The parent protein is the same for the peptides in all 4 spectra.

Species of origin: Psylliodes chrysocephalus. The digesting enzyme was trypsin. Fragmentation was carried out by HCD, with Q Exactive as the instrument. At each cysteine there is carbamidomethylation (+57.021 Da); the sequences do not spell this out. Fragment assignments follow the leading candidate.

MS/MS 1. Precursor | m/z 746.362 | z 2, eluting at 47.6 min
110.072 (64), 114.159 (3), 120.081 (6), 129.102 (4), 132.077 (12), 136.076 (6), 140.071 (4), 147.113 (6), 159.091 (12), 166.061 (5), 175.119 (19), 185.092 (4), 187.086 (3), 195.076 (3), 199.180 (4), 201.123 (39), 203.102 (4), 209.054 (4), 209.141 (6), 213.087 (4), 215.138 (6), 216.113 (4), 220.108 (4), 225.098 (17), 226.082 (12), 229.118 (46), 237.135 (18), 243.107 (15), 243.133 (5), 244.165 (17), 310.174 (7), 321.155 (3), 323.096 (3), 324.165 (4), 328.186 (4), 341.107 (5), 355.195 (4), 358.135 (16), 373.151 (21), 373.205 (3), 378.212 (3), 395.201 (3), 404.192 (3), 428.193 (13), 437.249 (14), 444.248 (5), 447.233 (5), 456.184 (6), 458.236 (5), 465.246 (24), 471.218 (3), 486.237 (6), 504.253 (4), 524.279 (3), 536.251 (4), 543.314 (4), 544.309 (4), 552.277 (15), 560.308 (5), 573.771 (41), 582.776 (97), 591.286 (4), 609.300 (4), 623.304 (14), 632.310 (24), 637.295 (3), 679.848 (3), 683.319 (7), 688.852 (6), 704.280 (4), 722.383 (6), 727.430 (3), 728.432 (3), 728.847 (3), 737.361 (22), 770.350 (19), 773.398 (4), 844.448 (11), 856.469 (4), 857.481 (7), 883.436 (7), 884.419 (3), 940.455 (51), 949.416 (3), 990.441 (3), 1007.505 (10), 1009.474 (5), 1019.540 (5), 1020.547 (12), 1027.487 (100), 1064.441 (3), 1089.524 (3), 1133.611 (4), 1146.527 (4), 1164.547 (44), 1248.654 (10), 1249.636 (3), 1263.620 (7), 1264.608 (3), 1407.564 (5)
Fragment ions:
y1 +R: 175.12
y4 +TME: 536.25
y5 +F: 683.32
y6 +S: 770.35
y7 +L: 883.44
y8 +G: 940.46
y9 +S: 1027.49
y10 +H: 1164.55
y10 2+: 582.78
y11 +V: 1263.62
y11 2+: 632.31
y12 2+ +I: 688.85
b2 +DI: 229.12
b3 +V: 328.19
b4 +H: 465.25
b5 +S: 552.28
b6 +G: 609.30
b7 +L: 722.38
y9-H2O: 1009.47
y10-H2O: 1146.53
y10-H2O 2+: 573.77
y11-H2O 2+: 623.30
y12-H2O 2+: 679.85
b3-H2O: 310.17
b4-H2O: 447.23
b6-H2O: 591.29
a2: 201.12
a4: 437.25
a5: 524.28
parent-H2O 2+: 737.36
internal VH-CO: 209.14
internal HS: 225.10
internal VH: 237.14
internal VHS: 324.17
internal HSGL: 395.20
imm(H): 110.07
imm(F): 120.08
Leading candidate: DIVHSGLSFTMER (90%)

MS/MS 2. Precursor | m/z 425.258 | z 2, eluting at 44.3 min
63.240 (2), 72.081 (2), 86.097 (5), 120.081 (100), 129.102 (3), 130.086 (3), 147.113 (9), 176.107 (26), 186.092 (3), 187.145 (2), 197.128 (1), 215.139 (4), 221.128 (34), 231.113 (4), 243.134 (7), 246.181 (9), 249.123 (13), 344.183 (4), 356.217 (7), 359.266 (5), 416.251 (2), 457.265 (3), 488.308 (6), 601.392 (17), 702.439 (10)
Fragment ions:
y1 +K: 147.11
y2 +V: 246.18
y3 +L: 359.27
y4 +E: 488.31
y5 +L: 601.39
y6 +T: 702.44
b2 +FT: 249.12
y1-H2O: 129.10
y1-NH3: 130.09
b2-H2O: 231.11
a2: 221.13
parent-H2O 2+: 416.25
internal TL-CO: 187.15
internal TL-H2O: 197.13
internal TL: 215.14
internal LE: 243.13
internal TLE: 344.18
internal LEL: 356.22
internal TLEL: 457.27
imm(V): 72.08
imm(L/I): 86.10
imm(F): 120.08
Leading candidate: FTLELVK (99%)

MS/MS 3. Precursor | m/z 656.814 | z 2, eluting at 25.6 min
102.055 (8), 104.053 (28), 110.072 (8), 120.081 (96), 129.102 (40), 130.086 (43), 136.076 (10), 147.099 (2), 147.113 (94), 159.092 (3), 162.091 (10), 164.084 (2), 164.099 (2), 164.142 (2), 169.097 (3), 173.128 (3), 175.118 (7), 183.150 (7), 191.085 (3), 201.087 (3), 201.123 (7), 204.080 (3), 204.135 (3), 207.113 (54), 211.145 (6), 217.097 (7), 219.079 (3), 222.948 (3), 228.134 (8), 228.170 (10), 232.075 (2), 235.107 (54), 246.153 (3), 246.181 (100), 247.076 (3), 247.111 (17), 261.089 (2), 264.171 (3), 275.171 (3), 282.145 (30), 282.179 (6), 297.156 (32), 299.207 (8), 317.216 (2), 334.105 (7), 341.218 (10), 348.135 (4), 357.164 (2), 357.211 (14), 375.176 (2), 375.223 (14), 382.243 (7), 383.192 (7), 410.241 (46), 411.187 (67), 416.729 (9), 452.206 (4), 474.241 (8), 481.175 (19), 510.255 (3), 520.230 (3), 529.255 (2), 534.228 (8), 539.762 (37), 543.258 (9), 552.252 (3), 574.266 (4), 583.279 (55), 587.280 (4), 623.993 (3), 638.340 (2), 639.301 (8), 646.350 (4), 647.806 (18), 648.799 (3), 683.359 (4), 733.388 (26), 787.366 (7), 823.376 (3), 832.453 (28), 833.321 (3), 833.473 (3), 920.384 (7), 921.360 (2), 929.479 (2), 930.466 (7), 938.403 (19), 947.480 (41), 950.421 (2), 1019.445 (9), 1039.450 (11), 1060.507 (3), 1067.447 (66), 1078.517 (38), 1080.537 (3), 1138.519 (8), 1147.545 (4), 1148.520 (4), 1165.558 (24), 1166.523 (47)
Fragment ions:
y1 +K: 147.11
y2 +V: 246.18
y3 +E: 375.22
y5 +RD: 646.35
y6 +S: 733.39
y7 +V: 832.45
y7 2+: 416.73
y8 +D: 947.48
y8 2+: 474.24
y9 +M: 1078.52
y9 2+: 539.76
y10 +S: 1165.56
y10 2+: 583.28
b2 +FS: 235.11
b4 +MD: 481.18
b7 +VSR: 823.38
b8 +D: 938.40
b9 +E: 1067.45
b9 2+: 534.23
b10 +V: 1166.52
y1-H2O: 129.10
y1-NH3: 130.09
y2-H2O: 228.17
y3-H2O: 357.21
y9-H2O: 1060.51
y10-H2O: 1147.55
b2-H2O: 217.10
b3-H2O: 348.14
b8-H2O: 920.38
a2: 207.11
a9: 1039.45
a10: 1138.52
parent-H2O 2+: 647.81
internal SM-CO: 191.09
internal SM: 219.08
internal MD: 247.08
internal SMD: 334.11
imm(E): 102.06
imm(M): 104.05
imm(F): 120.08
Leading candidate: FSMDVSRDEVK (99%)

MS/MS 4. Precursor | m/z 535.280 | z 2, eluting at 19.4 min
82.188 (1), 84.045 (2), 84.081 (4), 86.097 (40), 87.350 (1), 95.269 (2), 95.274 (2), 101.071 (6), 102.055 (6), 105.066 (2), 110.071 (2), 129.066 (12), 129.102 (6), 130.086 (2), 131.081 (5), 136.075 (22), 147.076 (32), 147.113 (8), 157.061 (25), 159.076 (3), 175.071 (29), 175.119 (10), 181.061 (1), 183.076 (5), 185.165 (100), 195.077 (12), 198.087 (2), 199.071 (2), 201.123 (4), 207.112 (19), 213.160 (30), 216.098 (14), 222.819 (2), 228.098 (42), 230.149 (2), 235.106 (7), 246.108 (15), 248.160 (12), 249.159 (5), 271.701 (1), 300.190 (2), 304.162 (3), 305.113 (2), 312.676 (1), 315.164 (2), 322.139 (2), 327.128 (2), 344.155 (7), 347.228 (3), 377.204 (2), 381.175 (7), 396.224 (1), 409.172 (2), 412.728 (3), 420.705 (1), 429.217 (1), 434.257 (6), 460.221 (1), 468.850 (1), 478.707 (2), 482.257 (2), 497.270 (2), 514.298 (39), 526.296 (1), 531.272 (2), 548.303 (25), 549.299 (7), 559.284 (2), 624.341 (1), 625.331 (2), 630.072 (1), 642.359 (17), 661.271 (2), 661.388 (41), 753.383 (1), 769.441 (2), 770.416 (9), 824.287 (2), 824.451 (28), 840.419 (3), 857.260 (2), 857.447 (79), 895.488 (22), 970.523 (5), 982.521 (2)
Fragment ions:
y1 +K: 147.11
y2 +T: 248.16
y3 +V: 347.23
y4 +S: 434.26
y5 +N: 548.30
y6 +I: 661.39
y7 +Y: 824.45
y7 2+: 412.73
y8 +A: 895.49
y9 +S: 982.52
b2 +SS: 175.07
b3 +A: 246.11
b4 +Y: 409.17
y1-H2O: 129.10
y1-NH3: 130.09
y2-H2O: 230.15
y5-NH3: 531.27
b2-H2O: 157.06
b3-H2O: 228.10
a2: 147.08
a4: 381.18
internal SA-CO: 131.08
internal SA: 159.08
internal VT: 201.12
internal AY-CO: 207.11
internal AY: 235.11
internal INS: 315.16
internal SAY: 322.14
imm(K-NH3): 84.08
imm(L/I): 86.10
imm(Y): 136.08
Leading candidate: SSAYINSVTK (99%)
Likely also present: VISQQPLER, 2+, precursor 535.30. Ions: y1 175.12, b2 213.16, b3 300.19, y2 304.16, y4 514.30, y5 642.36, y6 770.42, y7 857.45

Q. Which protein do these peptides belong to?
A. glutamate dehydrogenase [NAD(P)(+)] (PSYICH_LOCUS13718, A0A9P0D849).

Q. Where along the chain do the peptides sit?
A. FSMDVSRDEVK (149-159), FTLELVK (202-208), DIVHSGLSFTMER (500-512), SSAYINSVTK (532-541).

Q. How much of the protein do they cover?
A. Coverage by residue: 41 of 553 (7%).